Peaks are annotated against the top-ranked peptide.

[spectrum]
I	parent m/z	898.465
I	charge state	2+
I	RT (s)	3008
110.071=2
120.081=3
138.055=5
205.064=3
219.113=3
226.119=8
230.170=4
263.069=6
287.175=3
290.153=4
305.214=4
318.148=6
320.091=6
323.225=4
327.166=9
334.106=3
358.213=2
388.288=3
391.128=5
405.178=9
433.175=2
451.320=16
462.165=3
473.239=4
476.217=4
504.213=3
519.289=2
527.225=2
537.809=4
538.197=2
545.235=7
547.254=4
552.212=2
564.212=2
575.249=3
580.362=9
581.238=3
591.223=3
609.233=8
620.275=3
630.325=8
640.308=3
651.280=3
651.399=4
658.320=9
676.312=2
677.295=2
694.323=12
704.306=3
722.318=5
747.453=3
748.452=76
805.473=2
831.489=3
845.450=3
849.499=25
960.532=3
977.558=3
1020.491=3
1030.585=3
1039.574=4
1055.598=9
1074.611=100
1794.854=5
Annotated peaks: 451.320: y_1+ +K[TMTpro]; 580.362: y_2+ +E; 651.399: y_3+ +A; 748.452: y_4+ +P; 849.499: y_5+ +T; 977.558: y_6+ +Q; 1074.611: y_7+ +P; 537.809: y_7++; 219.113: b_2+ +FA; 290.153: b_3+ +A; 405.178: b_4+ +D; 552.212: b_5+ +M[Oxidation]; 609.233: b_6+ +G; 722.318: b_7+ +I; 831.489: y_5-H2O+; 960.532: y_6-NH3+; 545.235: b_6-CH4SO+; 591.223: b_6-H2O+; 658.320: b_7-CH4SO+; 704.306: b_7-H2O+; 581.238: a_6+; 694.323: a_7+; 205.064: int(M[Oxidation]G); 226.119: int(PQ); 263.069: int(DM[Oxidation]); 318.148: int(M[Oxidation]GI); 320.091: int(DM[Oxidation]G); 327.166: int(PQT); 334.106: int(ADM[Oxidation]); 391.128: int(ADM[Oxidation]G); 433.175: int(DM[Oxidation]GI); 120.081: imm. F; 305.214: tag ion
ID: FAADM[Oxidation]GIPQTPAEK[TMTpro] - very high
Calculated mass: 1794.9147 Da
Cleavages seen: 12 of 13
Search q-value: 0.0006
Source protein: Isoaspartyl peptidase/L-asparaginase (Asrgl1, Q8VI04)
Observed mass: 1794.915 Da

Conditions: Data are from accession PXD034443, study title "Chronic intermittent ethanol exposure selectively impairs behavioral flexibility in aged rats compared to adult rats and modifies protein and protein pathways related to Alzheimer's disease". The material is from Rattus norvegicus. Sample details: material: hippocampus; time: young adult (8 weeks old at start); tmt mix: ethanol gavage and water gavage rats; fraction: 14. The digest was prepared with trypsin. Mass spectrometer: Q Exactive HF.